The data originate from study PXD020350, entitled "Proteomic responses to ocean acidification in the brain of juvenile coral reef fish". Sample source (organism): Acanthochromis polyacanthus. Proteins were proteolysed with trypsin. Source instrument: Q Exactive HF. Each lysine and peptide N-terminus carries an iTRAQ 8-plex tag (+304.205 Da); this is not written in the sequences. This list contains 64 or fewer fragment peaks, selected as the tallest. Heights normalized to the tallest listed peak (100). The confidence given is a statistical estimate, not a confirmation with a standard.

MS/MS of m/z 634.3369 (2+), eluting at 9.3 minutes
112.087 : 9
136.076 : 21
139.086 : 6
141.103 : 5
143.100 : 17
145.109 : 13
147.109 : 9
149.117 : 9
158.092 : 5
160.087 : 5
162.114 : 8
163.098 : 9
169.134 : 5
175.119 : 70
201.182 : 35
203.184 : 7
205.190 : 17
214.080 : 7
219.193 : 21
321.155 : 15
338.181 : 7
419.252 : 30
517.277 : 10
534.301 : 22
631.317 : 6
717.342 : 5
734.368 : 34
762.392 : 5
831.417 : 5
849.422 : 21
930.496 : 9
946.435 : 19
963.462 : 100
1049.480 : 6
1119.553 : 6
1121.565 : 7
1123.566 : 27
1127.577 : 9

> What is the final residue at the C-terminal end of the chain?
Arginine [R].

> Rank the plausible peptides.
NSNNPVYR
Probability correct: 99%
Next best: -

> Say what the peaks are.
m/z 112.087: immonium R-NH3
m/z 136.076: immonium Y
m/z 158.092: y1-NH3
m/z 175.119: y1
m/z 321.155: y2-NH3
m/z 338.181: y2
m/z 419.252: b1
m/z 517.277: y4-NH3
m/z 534.301: y4
m/z 631.317: y5-NH3
m/z 717.342: b4-NH3
m/z 734.368: b4
m/z 762.392: y6
m/z 831.417: b5
m/z 849.422: y7
m/z 930.496: b6

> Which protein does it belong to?
Glutamate receptor (A0A3Q1H3Y7), residues 273 to 280 (other genes whose proteins hold it: 3).

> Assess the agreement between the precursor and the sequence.
The error is -2.4 ppm relative to the theoretical m/z of 634.3385.

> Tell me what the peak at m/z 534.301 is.
The ion y4 gives the peak at m/z 534.301; it corresponds to the last 4 residues (PVYR), charge 1+.

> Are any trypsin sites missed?
No.